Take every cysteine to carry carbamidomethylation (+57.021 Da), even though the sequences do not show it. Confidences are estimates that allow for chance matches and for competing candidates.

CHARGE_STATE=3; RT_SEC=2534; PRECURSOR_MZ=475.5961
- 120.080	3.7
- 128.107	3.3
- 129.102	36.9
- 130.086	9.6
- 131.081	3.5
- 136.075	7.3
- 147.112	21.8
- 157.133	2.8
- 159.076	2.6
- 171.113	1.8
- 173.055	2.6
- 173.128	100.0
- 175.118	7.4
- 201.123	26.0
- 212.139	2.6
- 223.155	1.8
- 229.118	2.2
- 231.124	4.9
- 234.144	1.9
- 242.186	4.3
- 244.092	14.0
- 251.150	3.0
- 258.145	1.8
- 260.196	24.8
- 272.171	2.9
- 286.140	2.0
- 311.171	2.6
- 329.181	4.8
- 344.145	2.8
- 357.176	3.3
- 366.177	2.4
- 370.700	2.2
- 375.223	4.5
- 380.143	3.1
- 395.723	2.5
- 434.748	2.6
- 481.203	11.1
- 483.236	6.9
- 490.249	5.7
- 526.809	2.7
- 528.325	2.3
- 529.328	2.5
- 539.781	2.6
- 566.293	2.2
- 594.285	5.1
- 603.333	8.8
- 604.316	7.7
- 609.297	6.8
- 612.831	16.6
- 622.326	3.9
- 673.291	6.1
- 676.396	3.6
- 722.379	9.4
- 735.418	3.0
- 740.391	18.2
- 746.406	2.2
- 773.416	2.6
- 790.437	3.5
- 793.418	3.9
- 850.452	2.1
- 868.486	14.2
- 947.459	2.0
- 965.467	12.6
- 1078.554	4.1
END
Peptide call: SLGDAIKHLDDLK, high, 99%
Chemical formula: C62H105N17O21; Calculated mass: 1423.7671 Da; Explained intensity: 73%; Cleavages seen: 10 of 12; Source protein: Hemoglobin subunit gamma-2 (HBG2, P69892); Residues: 71-83; Neutral mass: 1423.766 Da; Residues whose order the peaks leave open: S1-L2, A5-I6
Fragment ions: {"y1 +K": 147.112, "y2 +L": 260.196, "y3 +D": 375.223, "y4 +D": 490.249, "y5 +L": 603.333, "y6 +H": 740.391, "y6 2+": 370.700, "y7 +K": 868.486, "y7 2+": 434.748, "y9 2+ +AI": 526.809, "y11 2+ +GD": 612.831, "b2 +SL": 201.123, "b3 +G": 258.145, "y1-H2O": 129.102, "y1-NH3": 130.086, "y2-H2O": 242.186, "y6-H2O": 722.379, "y11-NH3 2+": 604.316, "a2": 173.128, "int. LG": 171.113, "int. GD": 173.055, "int. HL-CO": 223.155, "int. LD": 229.118, "int. GDA": 244.092, "int. HL": 251.150, "int. LGD": 286.140, "int. LDD": 344.145, "int. LGDA": 357.176, "int. HLD": 366.177, "int. HLDD": 481.203}

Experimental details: The sample derives from Homo sapiens. The spectra were recorded with HCD fragmentation.